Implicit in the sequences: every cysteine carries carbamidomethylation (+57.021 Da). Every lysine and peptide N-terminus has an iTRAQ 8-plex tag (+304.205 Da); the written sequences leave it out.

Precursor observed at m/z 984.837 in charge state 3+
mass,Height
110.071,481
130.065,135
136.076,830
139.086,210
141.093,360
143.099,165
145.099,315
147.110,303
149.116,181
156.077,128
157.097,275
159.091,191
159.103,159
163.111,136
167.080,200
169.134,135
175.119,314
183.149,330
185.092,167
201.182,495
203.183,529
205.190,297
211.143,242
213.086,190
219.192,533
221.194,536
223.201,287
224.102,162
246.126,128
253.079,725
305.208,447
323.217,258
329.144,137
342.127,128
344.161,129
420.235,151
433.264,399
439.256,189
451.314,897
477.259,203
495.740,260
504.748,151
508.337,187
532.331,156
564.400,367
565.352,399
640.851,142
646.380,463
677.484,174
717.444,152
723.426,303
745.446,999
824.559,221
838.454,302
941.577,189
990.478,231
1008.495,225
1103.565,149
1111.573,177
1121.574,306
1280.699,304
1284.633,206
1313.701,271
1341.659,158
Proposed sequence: GDGTGTQSIYGPSFPDEN(+0.98)FILK
Probability correct: 0.85
Runners-up: none in contention
Mods: deamidation on N18 | Calculated mass: 2951.5014 Da | Explained intensity: 24% | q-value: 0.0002 | Neutral mass: 2951.489 Da | Residues whose order the peaks leave open: G1-D2, G3-S8, P12-F14, P15-N18
Fragment ions: 451.314 is y1, 564.400 is y2, 677.484 is y3, 824.559 is y4, 1280.699 is y8, 640.851 is y8(2+), 477.259 is b2, 1008.495 is b8, 1121.574 is b9, 1284.633 is b10, 1341.659 is b11, 990.478 is b8-H2O, 1103.565 is b9-H2O, 342.127 is int PDE, 136.076 is Y immonium

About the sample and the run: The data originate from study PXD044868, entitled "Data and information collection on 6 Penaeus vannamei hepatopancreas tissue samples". Taxon: Penaeus vannamei. Sample details: material: hepatopancreas; treatment: white spot syndrome virus infection; time: 12 h post infection. The peptides result from digestion with trypsin. Mass spectrometer: Q Exactive HF.